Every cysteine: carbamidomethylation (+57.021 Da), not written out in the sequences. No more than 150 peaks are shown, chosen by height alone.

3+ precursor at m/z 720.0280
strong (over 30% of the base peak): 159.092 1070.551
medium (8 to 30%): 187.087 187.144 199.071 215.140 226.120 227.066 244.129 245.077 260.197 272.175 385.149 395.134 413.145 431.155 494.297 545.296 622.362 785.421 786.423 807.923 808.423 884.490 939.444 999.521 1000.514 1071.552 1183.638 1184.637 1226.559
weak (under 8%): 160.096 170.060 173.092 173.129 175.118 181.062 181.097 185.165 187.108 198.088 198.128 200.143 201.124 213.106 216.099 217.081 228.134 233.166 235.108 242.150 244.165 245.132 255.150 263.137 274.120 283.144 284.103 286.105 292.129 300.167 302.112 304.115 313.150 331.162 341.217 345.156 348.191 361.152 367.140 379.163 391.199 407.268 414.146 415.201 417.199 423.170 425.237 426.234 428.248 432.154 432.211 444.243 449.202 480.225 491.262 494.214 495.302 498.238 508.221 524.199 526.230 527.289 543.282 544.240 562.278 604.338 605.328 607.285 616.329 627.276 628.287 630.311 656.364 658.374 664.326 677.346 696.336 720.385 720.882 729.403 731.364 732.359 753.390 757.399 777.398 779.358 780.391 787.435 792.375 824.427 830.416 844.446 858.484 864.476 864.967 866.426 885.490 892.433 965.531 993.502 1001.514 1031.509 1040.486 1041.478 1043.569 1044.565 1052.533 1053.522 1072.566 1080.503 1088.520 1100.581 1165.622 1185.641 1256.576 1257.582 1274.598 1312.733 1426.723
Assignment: EDWLTSDKLADVYQSFIK
Probability correct: 99%
PTMs: none; Theoretical neutral mass: 2157.0630 Da; Precursor mass error: -0.4 ppm; Bonds covered: 14 of 17; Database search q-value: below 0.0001; From protein: Enolase (DPMN_159151, A0A9D4IQG2); Protein positions: 269-286; Species: Dreissena polymorpha
Marked peaks: 159.092 is imm. W, 160.096 is imm. W 13C, 187.144 is LT-CO internal, 198.088 is QS-H2O internal, 215.140 is LT internal, 216.099 is QS internal, 217.081 is a2, 227.066 is b2-H2O, 235.108 is SF internal, 244.129 is DK internal, 245.077 is b2, 245.132 is DK internal 13C, 260.197 is y2, 263.137 is VY internal, 274.120 is DW-CO internal, 286.105 is TSD-H2O internal, 292.129 is YQ internal, 302.112 is DW internal, 304.115 is TSD internal, 313.150 is SDK-H2O internal, 331.162 is SDK internal, 348.191 is SFI internal, 361.152 is YQS-H2O internal, 379.163 is YQS internal, 391.199 is VYQ internal, 407.268 is y3, 413.145 is b3-H2O, 414.146 is b3-H2O 13C, 415.201 is DWL internal, 417.199 is LTSD internal, 428.248 is DKLA internal, 431.155 is b3, 432.211 is TSDK internal, 444.243 is SDKL internal, 449.202 is ADVY internal, 491.262 is y8-H2O^2+, 494.297 is y4, 495.302 is y4 13C, 526.230 is b4-H2O, 544.240 is b4, 604.338 is y5-H2O, 605.328 is y5-NH3, 622.362 is y5, 627.276 is b5-H2O, 656.364 is y11^2+, 757.399 is y13^2+, 785.421 is y6, 786.423 is y6 13C, 807.923 is y14^2+, 808.423 is y14^2+ 13C, 864.476 is y15^2+, 884.490 is y7, 885.490 is y7 13C, 999.521 is y8, 1052.533 is y9-H2O, 1053.522 is y9-NH3, 1070.551 is y9, 1071.552 is y9 13C, 1088.520 is b9, 1165.622 is y10-H2O, 1183.638 is y10, 1184.637 is y10 13C, 1185.641 is y10 13C2, 1256.576 is b11-H2O, 1257.582 is b11-H2O 13C, 1274.598 is b11

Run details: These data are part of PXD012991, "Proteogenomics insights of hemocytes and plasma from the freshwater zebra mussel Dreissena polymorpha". The origin of the sample is Dreissena polymorpha. The sample was digested using trypsin. Analysis was carried out on Q Exactive.